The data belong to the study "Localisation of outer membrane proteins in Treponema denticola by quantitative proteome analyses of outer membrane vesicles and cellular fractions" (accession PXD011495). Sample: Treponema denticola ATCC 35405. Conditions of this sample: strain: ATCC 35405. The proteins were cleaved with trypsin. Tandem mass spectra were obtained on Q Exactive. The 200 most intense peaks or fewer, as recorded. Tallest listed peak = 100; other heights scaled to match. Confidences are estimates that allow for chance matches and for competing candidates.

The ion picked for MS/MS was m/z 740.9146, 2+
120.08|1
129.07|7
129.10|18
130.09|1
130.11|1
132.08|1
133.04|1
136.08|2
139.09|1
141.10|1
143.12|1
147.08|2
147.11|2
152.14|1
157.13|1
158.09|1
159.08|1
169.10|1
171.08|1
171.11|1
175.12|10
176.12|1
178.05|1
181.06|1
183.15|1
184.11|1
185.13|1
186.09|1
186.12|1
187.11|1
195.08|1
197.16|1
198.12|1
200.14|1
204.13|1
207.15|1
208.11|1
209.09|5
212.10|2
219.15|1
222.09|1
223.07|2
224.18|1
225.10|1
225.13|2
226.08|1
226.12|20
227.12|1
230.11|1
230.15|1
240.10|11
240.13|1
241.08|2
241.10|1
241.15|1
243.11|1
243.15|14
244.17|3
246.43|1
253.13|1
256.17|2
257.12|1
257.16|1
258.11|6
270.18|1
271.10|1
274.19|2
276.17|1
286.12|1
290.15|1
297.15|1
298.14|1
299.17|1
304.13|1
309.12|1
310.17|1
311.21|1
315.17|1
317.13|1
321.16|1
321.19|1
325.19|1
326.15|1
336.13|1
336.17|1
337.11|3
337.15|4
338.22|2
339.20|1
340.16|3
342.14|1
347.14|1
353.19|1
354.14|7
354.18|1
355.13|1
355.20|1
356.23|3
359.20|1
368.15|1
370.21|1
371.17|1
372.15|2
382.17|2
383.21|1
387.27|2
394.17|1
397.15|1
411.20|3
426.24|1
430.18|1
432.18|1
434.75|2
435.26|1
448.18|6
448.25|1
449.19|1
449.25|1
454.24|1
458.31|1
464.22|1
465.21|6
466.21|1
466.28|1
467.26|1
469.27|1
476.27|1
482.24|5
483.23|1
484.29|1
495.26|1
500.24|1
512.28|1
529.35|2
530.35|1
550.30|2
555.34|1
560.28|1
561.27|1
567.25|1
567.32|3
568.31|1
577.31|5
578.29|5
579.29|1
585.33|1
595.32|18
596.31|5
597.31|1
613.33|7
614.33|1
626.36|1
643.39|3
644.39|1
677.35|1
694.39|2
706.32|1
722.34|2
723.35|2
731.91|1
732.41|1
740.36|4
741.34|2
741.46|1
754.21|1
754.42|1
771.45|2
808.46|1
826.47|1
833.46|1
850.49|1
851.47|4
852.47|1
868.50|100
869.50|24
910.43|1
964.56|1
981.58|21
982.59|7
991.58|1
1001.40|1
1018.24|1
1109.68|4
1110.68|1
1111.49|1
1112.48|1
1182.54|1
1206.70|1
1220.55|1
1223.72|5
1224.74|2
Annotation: int(AI-CO) 157.13 | y1-NH3 158.09 | y1 175.12 | y1 isotope 176.12 | int(AI) 185.13 | int(NA) 186.09 | int(PQ-CO) 198.12 | int(PQ) 226.12 | int(PQ) isotope 227.12 | a2 230.11 | b2-H2O 240.10 | b2-NH3 241.08 | b2-H2O isotope 241.10 | int(QN) 243.11 | int(NK) 243.15 | int(AAI) 256.17 | int(NAA) 257.12 | y2-NH3 257.16 | b2 258.11 | y2 274.19 | int(LPQ) 339.20 | int(PQN) 340.16 | b3-H2O 354.14 | b3-NH3 355.13 | int(NKL) 356.23 | int(NAAI) 370.21 | b3 372.15 | y3 387.27 | int(PQNA) 411.20 | y8-NH3++ 426.24 | y8++ 434.75 | y8++ isotope 435.26 | y4 458.31 | b4-H2O 482.24 | int(QNKL) 484.29 | b4 500.24 | y5 529.35 | y5 isotope 530.35 | y10++ 555.34 | a5 585.33 | b5-H2O 595.32 | b5 613.33 | b5 isotope 614.33 | y6-NH3 626.36 | y6 643.39 | parent-H2O++ 731.91 | parent-NH3++ 732.41 | y7-NH3 754.42 | y7 771.45 | y8-NH3 851.47 | y8-NH3 isotope 852.47 | y8 868.50 | y8 isotope 869.50 | y9-NH3 964.56 | y9 981.58 | y9 isotope 982.59 | y10 1109.68 | y10 isotope 1110.68 | y11-NH3 1206.70 | y11 1223.72
Best hit: EQNKLPQNAAIVR
Assignment confidence: secure
Other possibilities: none
PTMs: none
Elemental formula: C63H109N21O20
Theoretical neutral mass: 1479.8158 Da
Precursor mass error: -0.8 ppm
Explained intensity: 66%
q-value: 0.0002
Protein match: Phosphohexose mutase family protein (TDE_1998, Q73L67)
Location: 347-359
Protein's organism: Treponema denticola
Observed mass: 1479.815 Da
Order not fixed by the main ion series: E1-Q2